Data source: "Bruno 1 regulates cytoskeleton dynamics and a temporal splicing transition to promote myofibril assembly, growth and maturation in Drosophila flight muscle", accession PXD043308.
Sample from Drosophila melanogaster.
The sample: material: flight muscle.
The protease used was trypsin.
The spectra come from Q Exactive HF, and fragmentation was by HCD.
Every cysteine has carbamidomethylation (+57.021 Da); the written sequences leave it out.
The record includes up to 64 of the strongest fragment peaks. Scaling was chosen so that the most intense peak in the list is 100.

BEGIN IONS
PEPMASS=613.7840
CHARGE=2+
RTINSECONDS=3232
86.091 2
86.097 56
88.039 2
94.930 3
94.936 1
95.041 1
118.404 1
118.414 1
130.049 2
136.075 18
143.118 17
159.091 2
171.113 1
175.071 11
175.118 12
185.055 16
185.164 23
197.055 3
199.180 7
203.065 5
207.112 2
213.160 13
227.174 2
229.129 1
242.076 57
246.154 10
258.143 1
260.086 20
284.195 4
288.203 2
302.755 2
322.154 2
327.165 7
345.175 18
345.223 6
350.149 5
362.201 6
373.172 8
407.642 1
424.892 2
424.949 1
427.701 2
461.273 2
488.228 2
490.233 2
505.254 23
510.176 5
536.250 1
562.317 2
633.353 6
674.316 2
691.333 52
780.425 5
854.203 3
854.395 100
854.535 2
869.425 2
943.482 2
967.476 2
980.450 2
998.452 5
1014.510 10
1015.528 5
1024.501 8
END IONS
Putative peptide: DSGIYWCVAR (prob. 99%)
PTMs: only the fixed ones
Calculated mass: 1225.5550 Da
Explained intensity: 77%
Backbone bonds with an ion: 8 of 9
Observed mass: 1225.553 Da
Annotation:
- y6, 854.395
- b3-H2O, 242.076
- immonium L/I, 86.097
- y5, 691.333
- y4, 505.254
- b3, 260.086
- immonium Y, 136.075
- a4, 345.175
- int. GI-CO, 143.118
- b2-H2O, 185.055
- y1, 175.118
- a2, 175.071
- y2, 246.154
- b4, 373.172
- y8, 1024.501
- y3, 345.223
- b2, 203.065
- int. YW, 350.149
- int. YWC, 510.176
- y7, 967.476
- y4-NH3, 488.228
- int. YW-CO, 322.154
- y6^2, 427.701
- a1, 88.039
- immonium W, 159.091
- y2-NH3, 229.129
- int. SGI, 258.143
- int. GI, 171.113
Likely also present: VIAYFATVGASK (2+), giving b2 213.160, b3 284.195, y4 362.201, y5 461.273, y6 562.317, y7 633.353, y8 780.425, y9 943.482